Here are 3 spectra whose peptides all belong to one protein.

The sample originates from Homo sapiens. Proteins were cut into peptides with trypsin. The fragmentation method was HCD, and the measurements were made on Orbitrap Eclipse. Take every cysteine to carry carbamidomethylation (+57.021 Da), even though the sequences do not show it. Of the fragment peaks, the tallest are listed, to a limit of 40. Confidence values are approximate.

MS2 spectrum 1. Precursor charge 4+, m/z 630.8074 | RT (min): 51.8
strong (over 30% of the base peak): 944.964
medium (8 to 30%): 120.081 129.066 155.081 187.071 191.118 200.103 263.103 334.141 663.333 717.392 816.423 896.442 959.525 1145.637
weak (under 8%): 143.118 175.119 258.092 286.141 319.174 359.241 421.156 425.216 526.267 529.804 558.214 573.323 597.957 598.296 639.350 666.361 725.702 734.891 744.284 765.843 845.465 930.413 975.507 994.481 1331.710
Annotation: 120.081 imm(F); 129.066 b2; 175.119 y1; 187.071 int. DA; 200.103 b3; 258.092 int. PC; 263.103 int. FD; 286.141 int. DAV; 334.141 int. AFD; 359.241 y3; 421.156 int. PCY; 529.804 y11 2+; 558.214 int. PCYH; 573.323 y12 2+; 597.957 y16 3+; 598.296 y16 3+ isotope; 663.333 y18 3+; 666.361 y13 2+; 717.392 y7; 734.891 y14 2+; 816.423 y15 2+; 896.442 y16 2+; 944.964 y17 2+; 959.525 y10; 1145.637 y12; 1331.710 y13
Proposed sequence: AGAFDAVPCYHWSVGGKGSVDLAR
Confidence: 99%

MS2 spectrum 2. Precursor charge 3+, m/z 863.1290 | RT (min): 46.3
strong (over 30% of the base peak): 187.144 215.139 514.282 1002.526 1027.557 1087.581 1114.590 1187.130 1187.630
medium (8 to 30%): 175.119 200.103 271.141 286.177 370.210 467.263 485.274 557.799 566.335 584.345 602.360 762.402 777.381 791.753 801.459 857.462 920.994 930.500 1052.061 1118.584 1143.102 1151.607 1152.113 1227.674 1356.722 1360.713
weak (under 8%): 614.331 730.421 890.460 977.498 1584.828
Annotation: 175.119 y1; 187.144 a2; 200.103 int. AQ; 215.139 b2; 271.141 int. AQA; 286.177 b3; 370.210 int. AQAV; 467.263 b5-H2O; 485.274 b5; 514.282 y9 2+; 557.799 y10 2+; 566.335 b6-H2O; 584.345 b6; 602.360 y5; 730.421 y6; 791.753 y22 3+; 801.459 y7; 857.462 p-NH3 3+; 920.994 y17 2+; 930.500 y8; 1002.526 y18 2+; 1027.557 y9; 1052.061 y19 2+; 1087.581 y20 2+; 1114.590 y10; 1118.584 b11; 1143.102 y21-NH3 2+; 1151.607 y21 2+; 1152.113 y21 2+ isotope; 1187.130 y22 2+; 1187.630 y22 2+ isotope; 1227.674 y11; 1356.722 y12; 1360.713 b13; 1584.828 y14
Proposed sequence: TIAQAVYGAKDIELSPEAQAKIDR
Confidence: 99%

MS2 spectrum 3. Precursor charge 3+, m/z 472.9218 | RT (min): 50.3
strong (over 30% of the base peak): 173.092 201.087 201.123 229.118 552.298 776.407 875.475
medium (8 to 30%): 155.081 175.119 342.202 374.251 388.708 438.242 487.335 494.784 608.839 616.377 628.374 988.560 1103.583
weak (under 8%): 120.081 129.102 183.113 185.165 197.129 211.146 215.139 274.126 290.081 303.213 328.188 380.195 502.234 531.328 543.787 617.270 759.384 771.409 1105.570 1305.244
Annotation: 173.092 a2; 175.119 y1; 201.087 b2; 201.123 int. ID-CO; 229.118 int. ID; 290.081 int. CE; 303.213 y2; 328.188 int. DLV; 342.202 int. IDL; 374.251 y3; 380.195 y6-NH3 2+; 388.708 y6 2+; 438.242 y7 2+; 487.335 y4; 494.784 y8 2+; 502.234 int. LVCE; 543.787 y9-NH3 2+; 552.298 y9 2+; 608.839 y10 2+; 616.377 y5; 759.384 y6-NH3; 776.407 y6; 875.475 y7; 988.560 y8; 1103.583 y9
Proposed sequence: AEIDLVCELAKR
Confidence: 99%

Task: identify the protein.
Monofunctional C1-tetrahydrofolate synthase, mitochondrial (MTHFD1L, Q6UB35).

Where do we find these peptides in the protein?
AEIDLVCELAKR (808-819), AGAFDAVPCYHWSVGGKGSVDLAR (820-843), TIAQAVYGAKDIELSPEAQAKIDR (871-894).

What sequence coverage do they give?
Residues covered: 60; residues in the protein: 978; coverage: 6%.